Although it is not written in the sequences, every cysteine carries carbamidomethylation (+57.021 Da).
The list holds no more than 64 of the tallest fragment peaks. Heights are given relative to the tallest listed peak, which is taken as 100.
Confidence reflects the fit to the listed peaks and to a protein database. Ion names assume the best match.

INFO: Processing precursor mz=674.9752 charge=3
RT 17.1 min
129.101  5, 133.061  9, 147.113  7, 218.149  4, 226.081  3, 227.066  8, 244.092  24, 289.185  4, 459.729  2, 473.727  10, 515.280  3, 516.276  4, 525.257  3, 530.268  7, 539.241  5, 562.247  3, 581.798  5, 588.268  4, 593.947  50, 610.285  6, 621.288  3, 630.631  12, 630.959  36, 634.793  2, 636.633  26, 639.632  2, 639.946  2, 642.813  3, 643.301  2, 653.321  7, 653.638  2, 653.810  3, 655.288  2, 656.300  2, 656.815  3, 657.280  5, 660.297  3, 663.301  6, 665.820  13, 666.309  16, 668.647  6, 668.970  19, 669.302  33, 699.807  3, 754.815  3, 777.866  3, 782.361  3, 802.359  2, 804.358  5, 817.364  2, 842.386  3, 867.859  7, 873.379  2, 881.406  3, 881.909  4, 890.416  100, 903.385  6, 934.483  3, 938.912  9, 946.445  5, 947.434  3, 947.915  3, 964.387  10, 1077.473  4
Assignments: y(1)-H2O = 129.101, y(1) = 147.113, y(2) = 218.149, b(2)-H2O = 226.081, b(2)-NH3 = 227.066, b(2) = 244.092, y(3) = 289.185, b(8)²⁺ = 473.727, y(5) = 515.280, b(9)²⁺ = 530.268, y(9)²⁺ = 539.241, y(15)³⁺ = 593.947, b(10)²⁺ = 610.285, y(16)³⁺ = 636.633, parent-H2O³⁺ = 668.970, parent-NH3³⁺ = 669.302, y(12)²⁺ = 699.807, b(12)²⁺ = 754.815, y(13)²⁺ = 777.866, y(7) = 804.358, b(14)²⁺ = 867.859, y(15)-H2O²⁺ = 881.406, y(15)-NH3²⁺ = 881.909, y(15)²⁺ = 890.416, b(15)²⁺ = 903.385, b(16)²⁺ = 938.912, b(8) = 946.445, y(8) = 964.387, y(9) = 1077.473
Assignment: DQPQRPSHLCECPEAAK (firm)
Elemental formula: C82H131N27O29S2
Precursor mass error: -0.5 ppm
Backbone bonds with an ion: 11 of 16
Order not shown by the fragments: P3-Q4, P6-H8, E11-C12, P13-E14

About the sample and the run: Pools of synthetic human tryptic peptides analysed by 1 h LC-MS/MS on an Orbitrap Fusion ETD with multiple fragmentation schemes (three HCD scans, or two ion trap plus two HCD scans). Recorded for this sample: run type: standard. The technique used to fragment the peptides was HCD. The sample consists of synthetic peptides.